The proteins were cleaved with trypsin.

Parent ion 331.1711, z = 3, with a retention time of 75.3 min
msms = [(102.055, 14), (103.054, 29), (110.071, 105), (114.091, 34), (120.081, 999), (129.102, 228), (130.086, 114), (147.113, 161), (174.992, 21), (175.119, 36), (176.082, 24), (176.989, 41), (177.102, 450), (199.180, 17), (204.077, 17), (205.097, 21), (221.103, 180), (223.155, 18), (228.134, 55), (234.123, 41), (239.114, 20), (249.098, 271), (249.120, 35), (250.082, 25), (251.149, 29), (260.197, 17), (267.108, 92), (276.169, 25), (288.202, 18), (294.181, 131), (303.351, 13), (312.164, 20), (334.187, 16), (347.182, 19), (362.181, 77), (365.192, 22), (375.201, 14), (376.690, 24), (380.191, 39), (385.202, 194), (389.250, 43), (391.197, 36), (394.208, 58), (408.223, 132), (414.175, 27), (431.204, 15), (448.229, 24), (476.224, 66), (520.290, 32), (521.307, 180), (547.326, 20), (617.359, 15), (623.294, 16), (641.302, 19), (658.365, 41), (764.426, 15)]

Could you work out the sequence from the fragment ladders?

A precursor at m/z 331.1711 with charge 3+ means a neutral mass of 990.491 Da.

From a start of water plus a proton (19.018), the y ions read from the C-terminal end:
y1 147.113: +128.095 = K
y2 294.181: +147.068 = F
y3 408.223: +114.042 = N
y4 521.307: +113.084 = L/I
y5 658.365: +137.058 = H
Subtract the last y ion from the whole peptide (MH+): 333.13 = a gap, perhaps F + W, or M(+15.99) + W

That gives <333.13>HLNFK; these steps do not settle the rest. L stands for leucine or isoleucine, which have the same mass.

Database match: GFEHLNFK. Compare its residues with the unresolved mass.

The gap of 333.13 is GFE, calculated 333.132.
Its calculated mass is 990.492 Da, and the precursor gives 990.491.

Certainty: almost certain
Assigned peaks: 102.06: immonium E | 110.07: immonium H | 120.08: immonium F | 129.10: y1-H2O+ | 130.09: y1-NH3+ | 147.11: y1+ | 177.10: a2+ | 205.10: b2+ | 223.16: int(HL-CO) | 228.13: int(LN) | 239.11: int(EH-CO) | 249.10: int(EH-H2O) | 251.15: int(HL) | 267.11: int(EH) | 276.17: y2-H2O+ | 294.18: y2+ | 312.16: y7+++ | 362.18: int(EHL-H2O) | 365.19: int(HLN) | 375.20: int(LNF) | 380.19: int(EHL) | 385.20: y6-H2O++ | 391.20: y3-NH3+ | 394.21: y6++ | 408.22: y3+ | 414.18: int(FEH) | 521.31: y4+ | 658.37: y5+